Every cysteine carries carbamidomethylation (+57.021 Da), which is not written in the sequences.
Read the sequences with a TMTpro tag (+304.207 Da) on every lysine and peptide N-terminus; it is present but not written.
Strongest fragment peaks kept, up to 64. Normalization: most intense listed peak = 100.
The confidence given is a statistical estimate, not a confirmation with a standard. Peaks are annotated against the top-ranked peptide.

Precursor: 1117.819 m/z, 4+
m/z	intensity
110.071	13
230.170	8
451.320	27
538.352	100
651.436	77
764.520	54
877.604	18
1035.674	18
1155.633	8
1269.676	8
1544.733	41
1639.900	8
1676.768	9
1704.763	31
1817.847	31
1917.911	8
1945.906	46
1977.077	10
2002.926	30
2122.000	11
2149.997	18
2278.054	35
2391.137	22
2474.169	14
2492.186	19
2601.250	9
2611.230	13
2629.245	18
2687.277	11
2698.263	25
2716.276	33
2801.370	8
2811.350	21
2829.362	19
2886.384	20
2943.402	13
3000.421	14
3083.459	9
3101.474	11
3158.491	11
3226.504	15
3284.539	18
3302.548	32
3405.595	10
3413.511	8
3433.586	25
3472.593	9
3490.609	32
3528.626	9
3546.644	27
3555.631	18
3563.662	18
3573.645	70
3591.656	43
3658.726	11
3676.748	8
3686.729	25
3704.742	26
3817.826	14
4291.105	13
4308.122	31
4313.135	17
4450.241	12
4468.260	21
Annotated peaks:
  451.320 y1
  538.352 y2
  651.436 y3
  764.520 y4
  877.604 y5
  1035.674 y7
  1639.900 y15
  1977.077 y18
  1155.633 b4
  1269.676 b5
  1544.733 b7
  1704.763 b8
  1817.847 b9
  1945.906 b10
  2002.926 b11
  2149.997 b12
  2278.054 b13
  2391.137 b14
  2492.186 b15
  2629.245 b16
  2716.276 b17
  2829.362 b18
  2886.384 b19
  2943.402 b20
  3000.421 b21
  3101.474 b22
  3158.491 b23
  3302.548 b25
  3433.586 b26
  3490.609 b27
  3591.656 b28
  3704.742 b29
  3817.826 b30
  2474.169 b15-H2O
  2611.230 b16-H2O
  2698.263 b17-H2O
  2811.350 b18-H2O
  3083.459 b22-H2O
  3284.539 b25-H2O
  3472.593 b27-H2O
  3573.645 b28-H2O
  3686.729 b29-H2O
  1676.768 a8
  1917.911 a10
  2122.000 a12
  2601.250 a16
  2801.370 a18
  3405.595 a26
  3563.662 a28
  3676.748 a29
  4468.260 parent
  110.071 immonium H
Match: KECENCDCLQGFQLTHSLGGGTGSGMGTLLISK
Chance of being right: 99%
Modified residues: only the fixed ones
Formula: C170[13C]21H314N46[15N]6O61S4
Theoretical neutral mass: 4467.2476 Da
Intensity explained: 87%
Protein's organism: Rattus norvegicus
Measured neutral mass: 4467.247 Da

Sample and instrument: organism=Rattus norvegicus. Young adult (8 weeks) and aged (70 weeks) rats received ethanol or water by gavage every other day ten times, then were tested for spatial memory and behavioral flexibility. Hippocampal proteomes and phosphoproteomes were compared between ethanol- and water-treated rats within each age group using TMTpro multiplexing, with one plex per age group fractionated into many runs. Cleavage enzyme: trypsin. Spectra from Q Exactive HF.